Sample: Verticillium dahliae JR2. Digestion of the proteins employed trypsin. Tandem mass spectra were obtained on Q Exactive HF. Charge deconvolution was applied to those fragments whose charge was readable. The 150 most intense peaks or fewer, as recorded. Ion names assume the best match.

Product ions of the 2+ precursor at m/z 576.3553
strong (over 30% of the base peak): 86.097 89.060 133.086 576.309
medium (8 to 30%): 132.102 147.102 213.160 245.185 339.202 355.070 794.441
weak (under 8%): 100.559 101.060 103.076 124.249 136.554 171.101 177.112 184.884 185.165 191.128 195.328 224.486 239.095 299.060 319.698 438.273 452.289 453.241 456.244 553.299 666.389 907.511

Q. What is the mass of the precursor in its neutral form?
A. Taking the proton mass 1.00728 off the m/z and then multiplying by 2 gives 1150.696 Da.

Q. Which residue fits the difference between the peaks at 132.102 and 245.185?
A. With a residue mass of 113.084, leucine or isoleucine (L/I) matches the gap of 113.083.

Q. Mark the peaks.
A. {"86.097": "L/I immonium", "132.102": "y1", "185.165": "a2", "213.160": "b2", "245.185": "y2", "339.202": "internal PLQ", "452.289": "internal PLQL", "456.244": "b4", "553.299": "b5", "666.389": "b6", "794.441": "b7"}

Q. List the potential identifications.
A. VLENPLQLLL
Assignment confidence: very strong
Next best: none

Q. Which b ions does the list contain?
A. b2, b4, b5, b6 and b7.

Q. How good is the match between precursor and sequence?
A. Referenced to the computed m/z of 576.3554, the error is -0.1 ppm.